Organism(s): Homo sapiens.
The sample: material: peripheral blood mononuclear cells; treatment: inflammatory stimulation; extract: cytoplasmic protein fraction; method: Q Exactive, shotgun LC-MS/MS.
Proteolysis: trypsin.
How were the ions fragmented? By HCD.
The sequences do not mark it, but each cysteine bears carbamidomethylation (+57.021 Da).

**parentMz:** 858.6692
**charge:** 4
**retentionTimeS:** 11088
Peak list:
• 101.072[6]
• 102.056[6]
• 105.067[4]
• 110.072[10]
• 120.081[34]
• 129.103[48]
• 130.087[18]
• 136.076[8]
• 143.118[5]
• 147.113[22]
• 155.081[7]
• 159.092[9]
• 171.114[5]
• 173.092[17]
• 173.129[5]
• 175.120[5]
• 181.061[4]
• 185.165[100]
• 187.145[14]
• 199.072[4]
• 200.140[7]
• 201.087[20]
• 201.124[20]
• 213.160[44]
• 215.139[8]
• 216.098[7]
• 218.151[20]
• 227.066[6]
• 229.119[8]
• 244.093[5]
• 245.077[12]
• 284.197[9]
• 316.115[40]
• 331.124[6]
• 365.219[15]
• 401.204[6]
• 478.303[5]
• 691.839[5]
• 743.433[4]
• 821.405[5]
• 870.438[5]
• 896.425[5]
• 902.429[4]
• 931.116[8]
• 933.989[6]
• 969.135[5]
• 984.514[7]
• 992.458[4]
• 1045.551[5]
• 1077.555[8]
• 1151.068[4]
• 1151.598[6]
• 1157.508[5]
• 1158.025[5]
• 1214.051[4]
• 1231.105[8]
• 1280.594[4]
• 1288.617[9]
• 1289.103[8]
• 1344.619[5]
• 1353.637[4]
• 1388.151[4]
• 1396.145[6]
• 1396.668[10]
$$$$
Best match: LVAEDLSQDCFWTKVKEDRFENNELFAK
Estimated confidence: confident
Calculated monoisotopic mass: 3430.6504 Da; Precursor mass error: -0.8 ppm; Bonds covered: 13 of 27; From protein: Protein diaphanous homolog 1 (DIAPH1, O60610); Species: Homo sapiens; Precursor neutral mass: 3430.648 Da; Residues the ladder does not order: L1-V2, E4-L6, S7-Q8, C10-F11, K14-E17, D18-E24
What each peak is:
  101.072 imm. Q
  102.056 imm. E
  120.081 imm. F
  129.103 y1-H2O
  130.087 y1-NH3
  143.118 int VA-CO
  147.113 y1
  159.092 imm. W
  171.114 int VA
  173.092 int AE-CO
  185.165 a2
  200.140 y2-H2O
  201.087 int AE
  201.124 y2-NH3
  213.160 b2
  216.098 int SQ
  218.151 y2
  227.066 int ED-H2O
  229.119 int DL
  244.093 int QD
  245.077 int ED
  284.197 b3
  316.115 int AED
  331.124 int SQD
  365.219 y3
  478.303 y4
  691.839 y11++
  931.116 y22+++
  933.989 y15++
  984.514 y16++
  1077.555 y17++
  1231.105 y19++
  1288.617 y20++